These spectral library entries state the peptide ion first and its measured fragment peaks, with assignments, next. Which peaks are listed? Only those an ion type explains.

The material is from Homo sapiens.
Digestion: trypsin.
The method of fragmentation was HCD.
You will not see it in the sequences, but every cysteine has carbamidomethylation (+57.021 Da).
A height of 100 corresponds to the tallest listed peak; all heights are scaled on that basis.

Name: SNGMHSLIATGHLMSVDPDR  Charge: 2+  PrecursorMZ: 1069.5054
110.071;17 (H immonium)
175.118;26 (y1)
202.082;2 (b2)
225.098;5 (internal HS)
259.103;10 (b3)
326.127;2 (internal GMH)
338.180;2 (internal HSL)
370.170;4 (y3-NH3)
387.197;100 (y3)
451.263;2 (internal HSLI)
499.206;11 (a5)
502.224;5 (y4)
509.190;2 (b5-H2O)
527.201;16 (b5)
586.239;3 (a6)
596.223;7 (b6-H2O)
601.291;2 (y5)
614.233;16 (b6)
688.323;6 (y6)
699.322;7 (a7)
709.306;13 (b7-H2O)
727.317;17 (b7)
812.401;4 (a8)
819.363;7 (y7)
822.388;4 (b8-H2O)
840.400;15 (b8)
865.934;2 (y16-H2O++)
874.937;6 (y16++)
911.437;7 (b9)
932.447;5 (y8)
994.479;2 (b10-H2O)
1012.485;3 (b10)
1051.494;3 (b11-H2O)
1052.490;3 (b11-H2O iso1)
1060.498;5 (parent-H2O++)
1061.000;7 (parent-NH3++)
1126.526;12 (y10)
1206.560;4 (b12)
1227.573;14 (y11)
1298.611;28 (y12)
1319.646;2 (b13)
1411.694;16 (y13)
1450.677;2 (b14)
1524.779;8 (y14)
1611.811;10 (y15)
1734.800;2 (b17-NH3)
1751.812;8 (b17)
Estimated confidence: confident